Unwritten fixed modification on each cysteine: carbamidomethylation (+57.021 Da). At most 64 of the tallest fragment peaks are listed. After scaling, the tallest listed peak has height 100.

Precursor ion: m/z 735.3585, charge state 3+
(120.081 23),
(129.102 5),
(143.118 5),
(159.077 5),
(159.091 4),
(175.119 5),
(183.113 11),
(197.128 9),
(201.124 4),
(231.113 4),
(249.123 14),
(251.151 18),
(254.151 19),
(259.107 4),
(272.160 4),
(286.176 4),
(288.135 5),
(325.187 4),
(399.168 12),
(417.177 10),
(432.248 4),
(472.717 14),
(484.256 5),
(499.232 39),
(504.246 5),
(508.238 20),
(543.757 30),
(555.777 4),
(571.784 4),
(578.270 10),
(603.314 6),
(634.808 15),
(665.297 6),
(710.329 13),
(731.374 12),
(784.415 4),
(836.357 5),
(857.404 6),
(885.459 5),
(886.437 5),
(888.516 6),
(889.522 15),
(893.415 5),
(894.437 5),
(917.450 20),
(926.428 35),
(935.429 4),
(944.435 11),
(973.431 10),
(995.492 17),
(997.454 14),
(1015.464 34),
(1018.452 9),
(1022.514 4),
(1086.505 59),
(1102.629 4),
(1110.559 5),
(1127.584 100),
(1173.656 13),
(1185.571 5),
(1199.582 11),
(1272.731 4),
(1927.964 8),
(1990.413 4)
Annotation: 175.119 y1 +R; 504.246 y4 +AEE; 603.314 y5 +V; 731.374 y6 +Q; 917.450 y7 +W; 1127.584 y9 +PI; 885.459 y15^2; 1927.964 y17 +GT; 886.437 b16^2; 1015.464 b18^2 +EE; 1110.559 y9-17; 555.777 y9-17^2; 259.107 b2-18; 417.177 b4-18; 249.123 a2; 254.151 internal-GTI-18; 272.160 internal-GTI; 120.081 F immonium; 159.091 W immonium
Top candidate: EFGTIDGDNKPIWQVAEER, probability 0.99
Mods: none
Molecular formula: C97H146N26O33
Precursor mass error: -0.4 ppm
Intensity explained: 37%
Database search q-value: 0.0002
Order taken from the database: E1-F2, G3-T4, I5-K10, P11-I12

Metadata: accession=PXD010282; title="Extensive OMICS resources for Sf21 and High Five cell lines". Species listed for the study: Spodoptera frugiperda and Trichoplusia ni. Experimental condition: strain: High Five; material: cells; extract: tryptic peptides, high pH reversed-phase prefractionated; method: MaxQuant Andromeda peak list, HCD FTMS. The digestion used trypsin. The peak lists were processed by MaxQuant, which moves fragments of known charge to their 1+ m/z.